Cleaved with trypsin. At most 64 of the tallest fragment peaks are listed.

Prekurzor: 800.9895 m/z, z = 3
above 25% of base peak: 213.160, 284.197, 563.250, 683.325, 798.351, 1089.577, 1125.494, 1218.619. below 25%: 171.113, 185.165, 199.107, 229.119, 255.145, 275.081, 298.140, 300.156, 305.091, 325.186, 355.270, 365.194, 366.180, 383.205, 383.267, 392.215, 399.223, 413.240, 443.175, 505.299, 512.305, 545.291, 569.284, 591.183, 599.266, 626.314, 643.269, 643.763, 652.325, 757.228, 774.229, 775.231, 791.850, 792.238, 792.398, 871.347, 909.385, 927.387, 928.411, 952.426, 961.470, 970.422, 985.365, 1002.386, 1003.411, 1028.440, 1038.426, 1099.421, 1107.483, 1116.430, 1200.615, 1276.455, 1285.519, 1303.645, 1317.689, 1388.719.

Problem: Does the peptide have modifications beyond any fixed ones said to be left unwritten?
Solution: Yes, namely carbamidomethylation on C3 and carbamidomethylation on C13.

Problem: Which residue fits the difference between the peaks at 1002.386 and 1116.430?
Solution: The residue mass of asparagine (N) is 114.043, which matches the gap of 114.044.

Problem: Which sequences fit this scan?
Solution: {"SGC[Carbamidomethyl]NGDSGGPLNC[Carbamidomethyl]PTEDGGWQVH": 0.99}

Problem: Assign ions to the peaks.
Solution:
m/z 171.113: int. PT-CO
m/z 199.107: int. PT
m/z 255.145: y2
m/z 275.081: int. C[Carbamidomethyl]N
m/z 305.091: b3
m/z 325.186: int. PLN
m/z 365.194: y3-H2O
m/z 366.180: y3-NH3
m/z 383.205: y3
m/z 443.175: int. PTED
m/z 563.250: y10 2+
m/z 569.284: y4
m/z 591.183: b6
m/z 626.314: y5
m/z 643.269: y11 2+
m/z 683.325: y6
m/z 775.231: b9-NH3
m/z 798.351: y7
m/z 909.385: y8-H2O
m/z 927.387: y8
m/z 985.365: b11-NH3
m/z 1002.386: b11
m/z 1028.440: y9
m/z 1099.421: b12-NH3
m/z 1107.483: y10-H2O
m/z 1116.430: b12
m/z 1125.494: y10
m/z 1276.455: b13
m/z 1285.519: y11

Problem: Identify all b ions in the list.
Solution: b3, b6, b11, b12 and b13.

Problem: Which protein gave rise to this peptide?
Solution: Chymotrypsin-like elastase family member 3A (CELA3A, P09093, Homo sapiens), residues 211 to 233; the same sequence is also encoded elsewhere (other genes: 1).

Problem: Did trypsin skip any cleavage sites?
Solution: Zero.